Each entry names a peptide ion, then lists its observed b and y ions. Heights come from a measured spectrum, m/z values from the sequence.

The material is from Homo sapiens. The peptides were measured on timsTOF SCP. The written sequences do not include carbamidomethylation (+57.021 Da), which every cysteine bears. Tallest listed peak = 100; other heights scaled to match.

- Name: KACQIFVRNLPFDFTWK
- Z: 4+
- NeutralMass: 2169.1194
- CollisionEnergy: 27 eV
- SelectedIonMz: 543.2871
mz: 333.192, I: 64.31, ann: y2
mz: 360.170, I: 72.61, ann: b3
mz: 434.240, I: 58.35, ann: y3
mz: 488.229, I: 77.39, ann: b4
mz: 559.300, I: 100.00, ann: b9 2+
mz: 581.308, I: 78.56, ann: y4
mz: 601.313, I: 25.00, ann: b5
mz: 615.842, I: 95.21, ann: b10 2+
mz: 696.335, I: 89.31, ann: y5
mz: 711.880, I: 67.87, ann: y11 2+
mz: 737.903, I: 66.65, ann: b12 2+
mz: 748.381, I: 54.79, ann: b6
mz: 795.417, I: 63.09, ann: b13 2+
mz: 843.404, I: 10.71, ann: y6
mz: 847.449, I: 51.17, ann: b7
mz: 919.475, I: 77.39, ann: b15 2+
mz: 940.456, I: 44.04, ann: y7

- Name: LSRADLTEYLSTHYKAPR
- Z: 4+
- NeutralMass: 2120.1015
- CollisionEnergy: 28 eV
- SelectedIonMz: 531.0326
mz: 343.209, I: 31.69, ann: y3
mz: 386.217, I: 52.98, ann: y6 2+
mz: 428.262, I: 4.46, ann: b4
mz: 436.741, I: 29.71, ann: y7 2+
mz: 471.304, I: 100.00, ann: y4
mz: 480.257, I: 24.26, ann: y8 2+
mz: 536.799, I: 16.33, ann: y9 2+
mz: 543.289, I: 75.24, ann: b5
mz: 618.330, I: 45.56, ann: y10 2+
mz: 634.367, I: 23.77, ann: y5
mz: 656.373, I: 25.73, ann: b6
mz: 682.852, I: 50.00, ann: y11 2+
mz: 757.420, I: 11.39, ann: b7
mz: 886.463, I: 31.69, ann: b8
mz: 1072.590, I: 12.87, ann: y9

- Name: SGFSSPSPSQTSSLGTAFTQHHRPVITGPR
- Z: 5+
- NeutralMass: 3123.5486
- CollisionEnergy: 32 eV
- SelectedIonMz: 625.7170
mz: 292.129, I: 44.95, ann: b3
mz: 379.161, I: 62.40, ann: b4
mz: 430.241, I: 48.63, ann: y4
mz: 466.193, I: 56.88, ann: b5
mz: 516.807, I: 86.23, ann: y9 2+
mz: 543.325, I: 62.40, ann: y5
mz: 563.246, I: 66.99, ann: b6
mz: 585.336, I: 100.00, ann: y10 2+
mz: 642.393, I: 33.03, ann: y6
mz: 649.365, I: 55.03, ann: y11 2+
mz: 650.278, I: 31.20, ann: b7
mz: 699.889, I: 71.58, ann: y12 2+
mz: 739.446, I: 19.26, ann: y7
mz: 773.423, I: 32.10, ann: y13 2+
mz: 808.942, I: 47.71, ann: y14 2+
mz: 859.466, I: 56.88, ann: y15 2+
mz: 887.977, I: 55.96, ann: y16 2+
mz: 988.035, I: 50.44, ann: y18 2+

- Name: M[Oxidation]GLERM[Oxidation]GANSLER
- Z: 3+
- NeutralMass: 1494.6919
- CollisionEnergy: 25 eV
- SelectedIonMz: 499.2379
mz: 318.148, I: 73.14, ann: b3
mz: 404.178, I: 100.00, ann: b7 2+
mz: 417.246, I: 50.00, ann: y3
mz: 504.278, I: 87.94, ann: y4
mz: 525.261, I: 32.40, ann: y9 2+
mz: 589.783, I: 69.43, ann: y10 2+
mz: 603.292, I: 48.14, ann: b5
mz: 618.321, I: 62.94, ann: y5
mz: 646.325, I: 40.75, ann: y11 2+
mz: 674.836, I: 45.36, ann: y12 2+
mz: 689.358, I: 55.57, ann: y6
mz: 746.379, I: 41.67, ann: y7

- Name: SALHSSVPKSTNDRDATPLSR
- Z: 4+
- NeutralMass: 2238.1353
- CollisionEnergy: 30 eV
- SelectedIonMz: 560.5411
mz: 409.219, I: 38.06, ann: b4
mz: 458.254, I: 100.00, ann: y8 2+
mz: 472.288, I: 70.80, ann: y4
mz: 572.789, I: 36.28, ann: y10 2+
mz: 623.313, I: 67.24, ann: y11 2+
mz: 644.373, I: 82.32, ann: y6
mz: 666.829, I: 60.16, ann: y12 2+
mz: 682.352, I: 7.97, ann: b7
mz: 730.876, I: 46.02, ann: y13 2+
mz: 779.405, I: 58.40, ann: b8

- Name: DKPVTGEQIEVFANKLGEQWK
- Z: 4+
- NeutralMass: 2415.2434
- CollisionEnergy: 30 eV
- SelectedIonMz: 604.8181
mz: 333.192, I: 75.44, ann: y2
mz: 364.185, I: 75.44, ann: b7 2+
mz: 428.214, I: 60.01, ann: b8 2+
mz: 440.250, I: 30.91, ann: b4
mz: 461.251, I: 69.09, ann: y3
mz: 501.772, I: 41.82, ann: y8 2+
mz: 537.291, I: 78.17, ann: y9 2+
mz: 541.298, I: 46.36, ann: b5
mz: 598.320, I: 50.93, ann: b6
mz: 610.825, I: 54.54, ann: y10 2+
mz: 647.315, I: 65.48, ann: y5
mz: 660.359, I: 45.46, ann: y11 2+
mz: 724.880, I: 100.00, ann: y12 2+
mz: 727.362, I: 37.28, ann: b7
mz: 760.399, I: 16.37, ann: y6
mz: 781.422, I: 79.98, ann: y13 2+
mz: 855.421, I: 50.93, ann: b8
mz: 888.494, I: 38.18, ann: y7
mz: 968.505, I: 12.73, ann: b9
mz: 1002.537, I: 83.64, ann: y8
mz: 1073.574, I: 51.81, ann: y9

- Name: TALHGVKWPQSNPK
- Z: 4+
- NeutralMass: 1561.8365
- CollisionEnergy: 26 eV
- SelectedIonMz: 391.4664
mz: 244.166, I: 67.92, ann: y2
mz: 335.680, I: 100.00, ann: y6 2+
mz: 445.241, I: 63.18, ann: y4
mz: 447.253, I: 32.08, ann: b8 2+
mz: 480.257, I: 100.00, ann: b5
mz: 570.812, I: 87.74, ann: y10 2+
mz: 573.299, I: 55.66, ann: y5
mz: 579.325, I: 28.30, ann: b6
mz: 670.352, I: 27.37, ann: y6
mz: 856.431, I: 18.87, ann: y7
mz: 990.552, I: 66.99, ann: b9